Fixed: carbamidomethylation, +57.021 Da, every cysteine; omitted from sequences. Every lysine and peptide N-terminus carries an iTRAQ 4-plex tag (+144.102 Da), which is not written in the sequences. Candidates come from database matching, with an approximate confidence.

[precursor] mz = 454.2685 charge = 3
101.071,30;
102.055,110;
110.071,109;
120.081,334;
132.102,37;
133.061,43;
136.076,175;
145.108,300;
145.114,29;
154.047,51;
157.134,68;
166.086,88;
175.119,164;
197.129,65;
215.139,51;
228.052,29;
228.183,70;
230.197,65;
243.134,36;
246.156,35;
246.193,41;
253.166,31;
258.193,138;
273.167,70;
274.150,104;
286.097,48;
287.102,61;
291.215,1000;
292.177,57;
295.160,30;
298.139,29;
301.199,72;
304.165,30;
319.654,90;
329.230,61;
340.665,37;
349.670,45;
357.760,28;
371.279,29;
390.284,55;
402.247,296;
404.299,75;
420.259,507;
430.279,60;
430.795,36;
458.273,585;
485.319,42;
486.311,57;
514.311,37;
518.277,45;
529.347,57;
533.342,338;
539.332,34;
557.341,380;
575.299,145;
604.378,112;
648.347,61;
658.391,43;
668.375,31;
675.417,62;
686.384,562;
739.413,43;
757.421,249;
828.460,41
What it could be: {"LAEVEAALEK": "99%"}
Modified residues: only the fixed ones; Chemical formula: C55[13C]6H105N13[15N]2O19; Calculated mass: 1359.7853 Da; Mass error: -1.2 ppm; Intensity explained: 66%; Backbone bonds with an ion: 9 of 9; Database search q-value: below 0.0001; Organism: Mus musculus; Neutral mass: 1359.784 Da; Residues the ladder does not order: none
Fragment assignments:
m/z 102.055: immonium E
m/z 145.108: tag ion
m/z 215.139: int(LE-CO)
m/z 230.197: a1
m/z 243.134: int(LE)
m/z 258.193: b1
m/z 291.215: y1
m/z 329.230: b2
m/z 402.247: y2-H2O
m/z 420.259: y2
m/z 430.279: a3
m/z 458.273: b3
m/z 529.347: a4
m/z 533.342: y3
m/z 539.332: b4-H2O
m/z 557.341: b4
m/z 604.378: y4
m/z 658.391: y5-NH3
m/z 668.375: b5-H2O
m/z 675.417: y5
m/z 686.384: b5
m/z 739.413: b6-H2O
m/z 757.421: b6
m/z 828.460: b7

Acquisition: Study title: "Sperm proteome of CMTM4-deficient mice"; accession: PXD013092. The sample under study is from Mus musculus. The digest was prepared with trypsin. Data were collected on Q Exactive.